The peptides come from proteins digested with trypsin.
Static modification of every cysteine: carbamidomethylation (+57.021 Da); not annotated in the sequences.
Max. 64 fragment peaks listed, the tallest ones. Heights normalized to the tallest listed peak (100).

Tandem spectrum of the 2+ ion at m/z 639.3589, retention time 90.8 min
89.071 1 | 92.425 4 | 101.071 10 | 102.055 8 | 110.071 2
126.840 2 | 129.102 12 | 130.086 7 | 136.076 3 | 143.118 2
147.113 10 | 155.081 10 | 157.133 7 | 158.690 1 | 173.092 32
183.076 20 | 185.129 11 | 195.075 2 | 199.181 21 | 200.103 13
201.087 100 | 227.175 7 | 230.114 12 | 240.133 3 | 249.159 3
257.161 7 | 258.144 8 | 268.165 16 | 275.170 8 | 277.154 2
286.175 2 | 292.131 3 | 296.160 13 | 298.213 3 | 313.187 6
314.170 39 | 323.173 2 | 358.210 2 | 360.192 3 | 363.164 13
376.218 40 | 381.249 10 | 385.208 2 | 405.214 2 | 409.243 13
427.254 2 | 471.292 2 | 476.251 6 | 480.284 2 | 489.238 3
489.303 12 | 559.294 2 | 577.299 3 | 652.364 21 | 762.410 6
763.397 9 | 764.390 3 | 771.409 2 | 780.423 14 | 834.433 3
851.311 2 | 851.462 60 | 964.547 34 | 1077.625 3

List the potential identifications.
EAIIAQYLTQK [99%]

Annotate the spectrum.
101.071 imm. Q, 102.055 a1, 129.102 y1-H2O, 130.086 y1-NH3, 136.076 imm. Y, 147.113 y1, 157.133 internal AI-CO, 173.092 a2, 183.076 b2-H2O, 185.129 internal AI, 199.181 internal II-CO, 200.103 internal AQ, 201.087 b2, 227.175 internal II, 230.114 internal TQ, 249.159 internal YL-CO, 257.161 y2-H2O, 258.144 y2-NH3, 275.170 y2, 277.154 internal YL, 286.175 a3, 292.131 internal QY, 296.160 b3-H2O, 298.213 internal AII, 313.187 internal IAQ, 314.170 b3, 358.210 y3-H2O, 363.164 internal AQY, 376.218 y3, 405.214 internal QYL, 409.243 b4-H2O, 427.254 b4, 471.292 y4-H2O, 476.251 internal IAQY, 480.284 b5-H2O, 489.303 y4, 652.364 y5, 762.410 y6-H2O, 763.397 y6-NH3, 771.409 b7-H2O, 780.423 y6, 834.433 y7-NH3, 851.462 y7, 964.547 y8, 1077.625 y9

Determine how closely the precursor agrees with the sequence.
That is an error of +0.4 ppm, since the calculated m/z is 639.3586.